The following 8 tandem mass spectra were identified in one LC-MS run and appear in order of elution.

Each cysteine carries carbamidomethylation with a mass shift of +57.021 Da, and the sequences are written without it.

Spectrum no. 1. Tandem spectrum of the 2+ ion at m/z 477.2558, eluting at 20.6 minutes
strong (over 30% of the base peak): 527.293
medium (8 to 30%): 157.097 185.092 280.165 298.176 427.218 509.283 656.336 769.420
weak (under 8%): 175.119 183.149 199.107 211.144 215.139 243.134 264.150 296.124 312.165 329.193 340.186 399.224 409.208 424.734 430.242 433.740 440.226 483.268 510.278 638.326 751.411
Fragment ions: 175.119 -> y_1 +R | 329.193 -> y_3 +PG | 430.242 -> y_4 +T | 527.293 -> y_5 +P | 264.150 -> y_5(2+) | 656.336 -> y_6 +E | 769.420 -> y_7 +L | 433.740 -> y_8(2+) +P | 185.092 -> b_2 +SP | 298.176 -> b_3 +L | 427.218 -> b_4 +E | 312.165 -> y_3-17 | 509.283 -> y_5-18 | 638.326 -> y_6-18 | 751.411 -> y_7-18 | 424.734 -> y_8-18(2+) | 280.165 -> b_3-18 | 409.208 -> b_4-18 | 157.097 -> a_2 | 399.224 -> a_4 | 183.149 -> int. PL-28 | 199.107 -> int. PT | 211.144 -> int. PL | 215.139 -> int. LE-28 | 243.134 -> int. LE | 340.186 -> int. PLE
Best candidate: SPLEPTPGR (prob. 99%)
Theoretical neutral mass: 952.4978 Da
Order not shown by the fragments: P7-G8

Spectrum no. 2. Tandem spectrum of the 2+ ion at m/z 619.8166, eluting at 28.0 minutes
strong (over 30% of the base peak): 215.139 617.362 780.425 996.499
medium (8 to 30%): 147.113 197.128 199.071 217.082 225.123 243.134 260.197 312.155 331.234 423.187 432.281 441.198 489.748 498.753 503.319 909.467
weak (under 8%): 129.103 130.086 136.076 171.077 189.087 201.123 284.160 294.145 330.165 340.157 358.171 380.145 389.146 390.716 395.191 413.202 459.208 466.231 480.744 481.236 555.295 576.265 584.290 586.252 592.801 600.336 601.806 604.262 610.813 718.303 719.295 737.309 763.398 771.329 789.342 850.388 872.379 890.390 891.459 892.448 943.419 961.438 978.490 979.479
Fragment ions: 147.113 -> y_1 +K | 260.197 -> y_2 +I | 331.234 -> y_3 +A | 432.281 -> y_4 +T | 503.319 -> y_5 +A | 617.362 -> y_6 +N | 780.425 -> y_7 +Y | 390.716 -> y_7(2+) | 909.467 -> y_8 +E | 996.499 -> y_9 +S | 498.753 -> y_9(2+) | 555.295 -> y_10(2+) +L | 243.134 -> b_2 +EL | 330.165 -> b_3 +S | 459.208 -> b_4 +E | 129.103 -> y_1-18 | 130.086 -> y_1-17 | 600.336 -> y_6-17 | 763.398 -> y_7-17 | 891.459 -> y_8-18 | 892.448 -> y_8-17 | 978.490 -> y_9-18 | 979.479 -> y_9-17 | 489.748 -> y_9-18(2+) | 225.123 -> b_2-18 | 312.155 -> b_3-18 | 441.198 -> b_4-18 | 604.262 -> b_5-18 | 718.303 -> b_6-18 | 719.295 -> b_6-17 | 789.342 -> b_7-18 | 890.390 -> b_8-18 | 215.139 -> a_2 | 610.813 -> precursor-18(2+) | 189.087 -> int. SE-28 | 199.071 -> int. SE-18 | 201.123 -> int. LS | 217.082 -> int. SE | 358.171 -> int. NATA | 380.145 -> int. SEY | 136.076 -> Y immonium
Best candidate: ELSEYNATAIK (prob. 99%)
Theoretical neutral mass: 1237.6190 Da
Order not shown by the fragments: none

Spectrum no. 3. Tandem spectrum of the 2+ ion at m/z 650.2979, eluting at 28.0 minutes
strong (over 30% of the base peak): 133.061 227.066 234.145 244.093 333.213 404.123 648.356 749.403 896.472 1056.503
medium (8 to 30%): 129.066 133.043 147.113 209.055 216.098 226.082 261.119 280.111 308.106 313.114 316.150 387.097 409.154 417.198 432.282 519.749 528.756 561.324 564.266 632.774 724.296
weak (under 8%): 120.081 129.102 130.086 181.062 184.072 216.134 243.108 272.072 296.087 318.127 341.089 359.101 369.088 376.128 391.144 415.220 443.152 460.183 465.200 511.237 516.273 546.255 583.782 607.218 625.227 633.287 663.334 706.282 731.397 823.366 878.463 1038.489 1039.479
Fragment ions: 147.113 -> y_1 +K | 234.145 -> y_2 +S | 333.213 -> y_3 +V | 432.282 -> y_4 +V | 561.324 -> y_5 +E | 648.356 -> y_6 +S | 749.403 -> y_7 +T | 896.472 -> y_8 +F | 1056.503 -> y_9 +C | 528.756 -> y_9(2+) | 244.093 -> b_2 +DQ | 404.123 -> b_3 +C | 129.102 -> y_1-18 | 130.086 -> y_1-17 | 216.134 -> y_2-18 | 731.397 -> y_7-18 | 878.463 -> y_8-18 | 1038.489 -> y_9-18 | 1039.479 -> y_9-17 | 519.749 -> y_9-18(2+) | 583.782 -> y_10-18(2+) | 226.082 -> b_2-18 | 227.066 -> b_2-17 | 387.097 -> b_3-17 | 216.098 -> a_2 | 376.128 -> a_3 | 280.111 -> int. CF-28 | 308.106 -> int. CF | 316.150 -> int. SEV | 318.127 -> int. TSE | 391.144 -> int. CFT-18 | 409.154 -> int. CFT | 415.220 -> int. SEVV | 417.198 -> int. TSEV | 465.200 -> int. FTSE | 120.081 -> F immonium | 133.043 -> C(cam) immonium
Best candidate: DQCFTSEVVSK (prob. 99%)
Theoretical neutral mass: 1298.5813 Da
Order not shown by the fragments: D1-Q2

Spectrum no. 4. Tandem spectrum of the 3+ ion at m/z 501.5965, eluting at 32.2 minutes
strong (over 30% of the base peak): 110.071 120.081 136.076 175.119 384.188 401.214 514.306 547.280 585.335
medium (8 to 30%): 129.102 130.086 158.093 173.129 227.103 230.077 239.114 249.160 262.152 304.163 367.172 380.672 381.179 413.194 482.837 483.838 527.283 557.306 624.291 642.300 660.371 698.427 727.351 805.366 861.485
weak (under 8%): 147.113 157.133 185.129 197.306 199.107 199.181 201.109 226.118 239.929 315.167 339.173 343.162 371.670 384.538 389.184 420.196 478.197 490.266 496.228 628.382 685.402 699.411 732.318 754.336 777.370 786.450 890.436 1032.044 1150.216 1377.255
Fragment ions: 175.119 -> y_1 +R | 304.163 -> y_2 +E | 401.214 -> y_3 +P | 201.109 -> y_3(2+) | 514.306 -> y_4 +L | 585.335 -> y_5 +A | 698.427 -> y_6 +L | 861.485 -> y_7 +Y | 413.194 -> b_3 +FQH | 642.300 -> b_5 +TQ | 805.366 -> b_6 +Y | 158.093 -> y_1-17 | 384.188 -> y_3-17 | 496.228 -> b_4-18 | 624.291 -> b_5-18 | 777.370 -> a_6 | 157.133 -> int. LA-28 | 185.129 -> int. LA | 199.107 -> int. PE-28 | 227.103 -> int. PE | 239.114 -> int. HT | 367.172 -> int. QHT | 110.071 -> H immonium | 120.081 -> F immonium | 136.076 -> Y immonium
Best candidate: FQHTQYLALPER (prob. 99%)
Theoretical neutral mass: 1501.7678 Da
Order not shown by the fragments: F1-H3, T4-Q5

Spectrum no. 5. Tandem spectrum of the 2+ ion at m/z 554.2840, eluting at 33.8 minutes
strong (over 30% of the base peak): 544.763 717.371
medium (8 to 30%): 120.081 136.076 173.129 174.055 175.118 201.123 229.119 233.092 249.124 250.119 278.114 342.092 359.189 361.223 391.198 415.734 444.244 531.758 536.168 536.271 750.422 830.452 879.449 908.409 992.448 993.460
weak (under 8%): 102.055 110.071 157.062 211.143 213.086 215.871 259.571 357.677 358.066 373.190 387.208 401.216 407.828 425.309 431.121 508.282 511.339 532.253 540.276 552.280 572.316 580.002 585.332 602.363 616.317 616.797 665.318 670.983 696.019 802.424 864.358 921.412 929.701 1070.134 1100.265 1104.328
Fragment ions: 175.118 -> y_1 +R | 717.371 -> y_6 | 359.189 -> y_6(2+) | 830.452 -> y_7 +L | 415.734 -> y_7(2+) | 278.114 -> b_2 +NY | 391.198 -> b_3 +L | 373.190 -> b_3-18 | 250.119 -> a_2 | 136.076 -> Y immonium
Best candidate: NYLPLCATR (prob. 85%)
Theoretical neutral mass: 1106.5543 Da
Order not shown by the fragments: N1-Y2, P4-T8

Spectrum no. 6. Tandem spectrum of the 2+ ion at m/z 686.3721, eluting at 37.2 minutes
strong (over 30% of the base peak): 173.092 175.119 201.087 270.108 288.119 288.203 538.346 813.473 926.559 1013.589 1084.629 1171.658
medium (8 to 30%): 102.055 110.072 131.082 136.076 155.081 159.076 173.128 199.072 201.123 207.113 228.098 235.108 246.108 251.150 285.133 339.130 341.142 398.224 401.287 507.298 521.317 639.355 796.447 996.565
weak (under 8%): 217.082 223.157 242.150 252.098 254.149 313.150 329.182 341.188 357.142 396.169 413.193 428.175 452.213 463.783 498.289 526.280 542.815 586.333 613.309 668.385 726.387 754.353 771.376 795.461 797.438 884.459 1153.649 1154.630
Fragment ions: 175.119 -> y_1 +R | 288.203 -> y_2 +L | 401.287 -> y_3 +I | 538.346 -> y_4 +H | 813.473 -> y_6 +QF | 926.559 -> y_7 +L | 463.783 -> y_7(2+) | 1013.589 -> y_8 +S | 507.298 -> y_8(2+) | 1084.629 -> y_9 +A | 542.815 -> y_9(2+) | 1171.658 -> y_10 +S | 586.333 -> y_10(2+) | 201.087 -> b_2 +AE | 288.119 -> b_3 +S | 521.317 -> y_4-17 | 668.385 -> y_5-17 | 796.447 -> y_6-17 | 996.565 -> y_8-17 | 498.289 -> y_8-18(2+) | 1153.649 -> y_10-18 | 1154.630 -> y_10-17 | 270.108 -> b_3-18 | 341.142 -> b_4-18 | 428.175 -> b_5-18 | 173.092 -> a_2 | 131.082 -> int. SA-28 | 159.076 -> int. SA | 173.128 -> int. SL-28 | 199.072 -> int. ES-18 | 201.123 -> int. SL | 217.082 -> int. ES | 223.157 -> int. HI-28 | 228.098 -> int. SAS-18 | 242.150 -> int. LQ | 246.108 -> int. SAS | 251.150 -> int. HI | 285.133 -> int. FH | 329.182 -> int. SLQ | 413.193 -> int. QFH | 526.280 -> int. LQFH | 102.055 -> E immonium | 110.072 -> H immonium
Best candidate: AESASLQFHILR (prob. 99%)
Theoretical neutral mass: 1370.7306 Da
Order not shown by the fragments: A1-E2, Q7-F8

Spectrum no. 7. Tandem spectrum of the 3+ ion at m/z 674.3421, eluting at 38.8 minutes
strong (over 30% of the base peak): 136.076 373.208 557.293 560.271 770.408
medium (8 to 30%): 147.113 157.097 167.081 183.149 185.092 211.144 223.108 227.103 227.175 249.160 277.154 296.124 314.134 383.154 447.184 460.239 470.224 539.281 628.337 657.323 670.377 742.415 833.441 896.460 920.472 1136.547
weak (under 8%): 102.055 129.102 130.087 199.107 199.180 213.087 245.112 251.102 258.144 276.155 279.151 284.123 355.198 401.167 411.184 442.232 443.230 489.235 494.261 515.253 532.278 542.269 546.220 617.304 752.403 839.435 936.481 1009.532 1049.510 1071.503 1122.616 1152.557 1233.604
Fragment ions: 147.113 -> y_1 +K | 276.155 -> y_2 +E | 373.208 -> y_3 +P | 460.239 -> y_4 +S | 557.293 -> y_5 +P | 279.151 -> y_5(2+) | 670.377 -> y_6 +L | 833.441 -> y_7 +Y | 920.472 -> y_8 +S | 1049.510 -> y_9 +E | 1136.547 -> y_10 +S | 1233.604 -> y_11 +P | 617.304 -> y_11(2+) | 277.154 -> b_2 +LY | 129.102 -> y_1-18 | 130.087 -> y_1-17 | 258.144 -> y_2-18 | 355.198 -> y_3-18 | 442.232 -> y_4-18 | 539.281 -> y_5-18 | 489.235 -> b_4-18 | 560.271 -> b_5-18 | 657.323 -> b_6-18 | 770.408 -> b_7-18 | 249.160 -> a_2 | 157.097 -> int. PS-28 | 167.081 -> int. PS-18 | 183.149 -> int. PL-28 | 185.092 -> int. PS | 199.107 -> int. PE-28 | 211.144 -> int. PL | 223.108 -> int. SY-28 | 227.103 -> int. PE | 251.102 -> int. SY | 296.124 -> int. PSE-18 | 314.134 -> int. PSE | 401.167 -> int. PSES | 411.184 -> int. PSPE | 102.055 -> E immonium | 136.076 -> Y immonium
Best candidate: LYTEAPLPSESYLPSPEK (prob. 99%)
Theoretical neutral mass: 2020.0041 Da
Order not shown by the fragments: L1-Y2, T3-L7

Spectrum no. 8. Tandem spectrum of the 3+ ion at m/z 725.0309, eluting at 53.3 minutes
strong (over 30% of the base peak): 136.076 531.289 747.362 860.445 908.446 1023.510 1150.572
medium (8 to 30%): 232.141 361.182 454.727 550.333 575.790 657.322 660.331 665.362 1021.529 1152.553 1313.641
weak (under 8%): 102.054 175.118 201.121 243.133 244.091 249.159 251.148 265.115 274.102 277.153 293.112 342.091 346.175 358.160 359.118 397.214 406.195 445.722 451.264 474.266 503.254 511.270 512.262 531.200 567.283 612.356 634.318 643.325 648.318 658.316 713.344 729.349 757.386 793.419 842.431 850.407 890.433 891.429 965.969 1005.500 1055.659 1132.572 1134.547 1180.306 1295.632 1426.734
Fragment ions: 175.118 -> y_1 +R | 232.141 -> y_2 +G | 361.182 -> y_3 +E | 474.266 -> y_4 +L | 531.289 -> y_5 +G | 660.331 -> y_6 +E | 747.362 -> y_7 +S | 860.445 -> y_8 +L | 1023.510 -> y_9 +Y | 512.262 -> y_9(2+) | 1152.553 -> y_10 +E | 251.148 -> b_2 +HL | 451.264 -> b_4 +SI | 550.333 -> b_5 +V | 665.362 -> b_6 +D | 793.419 -> b_7 +Q | 397.214 -> b_7(2+) | 908.446 -> b_8 +D | 454.727 -> b_8(2+) | 1021.529 -> b_9 +L | 511.270 -> b_9(2+) | 1150.572 -> b_10 +E | 575.790 -> b_10(2+) | 1313.641 -> b_11 +Y | 657.322 -> b_11(2+) | 1426.734 -> b_12 +L | 757.386 -> b_13(2+) +S | 850.407 -> b_15(2+) +EG | 729.349 -> y_7-18 | 842.431 -> y_8-18 | 1005.500 -> y_9-18 | 503.254 -> y_9-18(2+) | 1134.547 -> y_10-18 | 890.433 -> b_8-18 | 891.429 -> b_8-17 | 445.722 -> b_8-18(2+) | 1132.572 -> b_10-18 | 567.283 -> b_10-17(2+) | 1295.632 -> b_11-18 | 648.318 -> b_11-18(2+) | 201.121 -> int. LS | 243.133 -> int. LE | 244.091 -> int. DQ | 249.159 -> int. YL-28 | 274.102 -> int. SEG | 277.153 -> int. YL | 293.112 -> int. EY | 358.160 -> int. DLE | 359.118 -> int. DQD | 406.195 -> int. LEY | 102.054 -> E immonium | 136.076 -> Y immonium
Best candidate: HLSIVDQDLEYLSEGLEGR (prob. 99%)
Theoretical neutral mass: 2172.0699 Da
Order not shown by the fragments: H1-L2, S3-I4

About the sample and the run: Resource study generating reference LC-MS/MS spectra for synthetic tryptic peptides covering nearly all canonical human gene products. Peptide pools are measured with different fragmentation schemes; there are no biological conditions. Sample details: run type: standard. Note that fragmentation was by HCD. These are synthetic peptides, not a digest.